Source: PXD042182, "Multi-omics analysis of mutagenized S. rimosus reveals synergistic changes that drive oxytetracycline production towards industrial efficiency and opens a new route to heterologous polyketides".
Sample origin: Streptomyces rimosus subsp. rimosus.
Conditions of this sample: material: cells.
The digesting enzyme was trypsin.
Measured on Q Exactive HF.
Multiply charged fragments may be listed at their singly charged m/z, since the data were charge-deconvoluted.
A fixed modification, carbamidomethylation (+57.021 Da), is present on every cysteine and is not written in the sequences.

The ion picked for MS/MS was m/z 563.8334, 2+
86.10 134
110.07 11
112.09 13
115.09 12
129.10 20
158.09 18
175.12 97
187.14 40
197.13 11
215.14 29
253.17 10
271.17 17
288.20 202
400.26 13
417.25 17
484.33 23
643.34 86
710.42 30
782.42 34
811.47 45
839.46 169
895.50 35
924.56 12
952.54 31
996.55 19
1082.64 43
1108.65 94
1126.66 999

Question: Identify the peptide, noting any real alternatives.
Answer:
#1 LTIRPEEIR (99%)

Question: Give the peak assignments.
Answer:
86.10 → immonium L/I
112.09 → immonium R-NH3
158.09 → y1-NH3
175.12 → y1
187.14 → a2
197.13 → b2-H2O
215.14 → b2
271.17 → y2-NH3
288.20 → y2
417.25 → y3
484.33 → b4
643.34 → y5
710.42 → b6
782.42 → y6-NH3
811.47 → a7
839.46 → b7
895.50 → y7-NH3
924.56 → a8
952.54 → b8
996.55 → y8-NH3
1126.66 → precursor

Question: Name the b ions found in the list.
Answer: b2, b4, b6, b7 and b8.

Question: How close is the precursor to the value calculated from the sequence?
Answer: The error is +1.5 ppm relative to the theoretical m/z of 563.8326.

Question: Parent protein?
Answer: ATP synthase subunit alpha (atpA, A0ABY3Z0A8), residues 4 to 12.